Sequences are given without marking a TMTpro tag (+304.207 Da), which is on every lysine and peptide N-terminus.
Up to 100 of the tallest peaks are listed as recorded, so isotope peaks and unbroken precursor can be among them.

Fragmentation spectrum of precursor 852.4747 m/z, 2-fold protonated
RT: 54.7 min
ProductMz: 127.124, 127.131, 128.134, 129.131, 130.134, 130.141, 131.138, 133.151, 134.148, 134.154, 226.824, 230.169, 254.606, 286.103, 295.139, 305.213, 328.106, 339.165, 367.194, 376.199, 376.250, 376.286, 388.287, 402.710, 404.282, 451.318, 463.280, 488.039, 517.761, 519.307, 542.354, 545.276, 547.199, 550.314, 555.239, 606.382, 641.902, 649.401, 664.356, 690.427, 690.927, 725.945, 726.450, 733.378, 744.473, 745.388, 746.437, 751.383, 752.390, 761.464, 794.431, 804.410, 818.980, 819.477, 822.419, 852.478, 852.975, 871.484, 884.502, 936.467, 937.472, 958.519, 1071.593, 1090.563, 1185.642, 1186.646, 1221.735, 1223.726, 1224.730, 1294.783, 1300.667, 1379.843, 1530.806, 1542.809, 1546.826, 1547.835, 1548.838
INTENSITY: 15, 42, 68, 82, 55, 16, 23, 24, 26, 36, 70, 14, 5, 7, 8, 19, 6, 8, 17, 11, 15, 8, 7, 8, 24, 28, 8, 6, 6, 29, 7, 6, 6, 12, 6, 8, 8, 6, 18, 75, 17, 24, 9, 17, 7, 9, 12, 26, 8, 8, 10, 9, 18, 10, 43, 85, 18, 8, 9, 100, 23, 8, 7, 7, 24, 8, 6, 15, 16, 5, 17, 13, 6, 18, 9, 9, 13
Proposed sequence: VN(deam)NLSEQYK
Conf.: 0.99
Molecular formula: C63[13C]14H124N14[15N]4O24; Error: -2.3 ppm; Bond coverage: 7 of 8; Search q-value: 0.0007; Measured neutral mass: 1702.935 Da; Residues whose order the peaks leave open: E6-Q7
Peak labels: reporter at 127.124, reporter at 127.131, reporter at 128.134, reporter at 129.131, reporter at 130.134, reporter at 130.141, reporter at 131.138, reporter at 133.151, reporter at 134.148, reporter at 134.154, whole tag at 305.213, a1 at 376.286, b1 at 404.282, y1 at 451.318, b2 at 519.307, b4 at 746.437, prec 2+ at 852.478, prec 2+ iso1 at 852.975, y4 at 871.484, y5 at 958.519, y6 at 1071.593, b7 at 1090.563, y7 at 1185.642, y7 iso1 at 1186.646, y8 at 1300.667

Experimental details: Digestion: trypsin. Acquired on Orbitrap Fusion Lumos.